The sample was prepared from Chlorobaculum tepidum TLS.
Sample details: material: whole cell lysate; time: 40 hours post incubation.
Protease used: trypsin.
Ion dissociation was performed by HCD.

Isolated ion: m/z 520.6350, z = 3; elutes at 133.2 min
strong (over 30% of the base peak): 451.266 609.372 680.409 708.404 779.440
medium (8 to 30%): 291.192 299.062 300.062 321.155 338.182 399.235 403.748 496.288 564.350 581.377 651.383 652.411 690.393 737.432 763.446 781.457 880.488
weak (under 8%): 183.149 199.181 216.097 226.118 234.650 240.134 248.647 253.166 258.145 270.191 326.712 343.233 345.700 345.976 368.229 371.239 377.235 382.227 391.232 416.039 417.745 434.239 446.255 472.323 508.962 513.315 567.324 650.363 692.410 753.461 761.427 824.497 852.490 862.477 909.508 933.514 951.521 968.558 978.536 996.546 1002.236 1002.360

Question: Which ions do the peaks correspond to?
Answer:
ion	m/z
y2 +YR	338.182
y3 +L	451.266
y4 +L	564.350
y5 +S	651.383
y6 +G	708.404
y7 +A	779.440
y8 +T	880.488
y9 +A	951.521
b2 +LR	270.191
b3 +E	399.235
b4 +P	496.288
b4(2+)	248.647
b5 +L	609.372
b6 +A	680.409
b7 +T	781.457
b7(2+)	391.232
b8 +A	852.490
b9 +G	909.508
b10 +S	996.546
y2-17	321.155
y3-17	434.239
y6-18	690.393
y6-18(2+)	345.700
y7-18	761.427
y8-18	862.477
y9-18	933.514
b2-17	253.166
b4-17(2+)	240.134
b7-18	763.446
b7-18(2+)	382.227
b8-18(2+)	417.745
b9-18(2+)	446.255
b10-18	978.536
a3	371.239
a5	581.377
a6	652.411
a7	753.461
a8	824.497
a10	968.558
int(AGS)	216.097
int(GSL)	258.145

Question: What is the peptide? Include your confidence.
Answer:
1. LREPLATAGSLLYR: 0.99

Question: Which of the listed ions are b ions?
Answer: b2, b3, b4, b5, b6, b7, b8, b9 and b10.

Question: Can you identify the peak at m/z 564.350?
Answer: At m/z 564.350: y4, corresponding to the last 4 residues (LLYR), charge 1+.

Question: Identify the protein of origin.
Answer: Sulfur oxidation protein SoxB (soxB, Q8KDM5), residues 421 to 434.

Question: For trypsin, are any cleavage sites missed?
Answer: 1 found, after R2.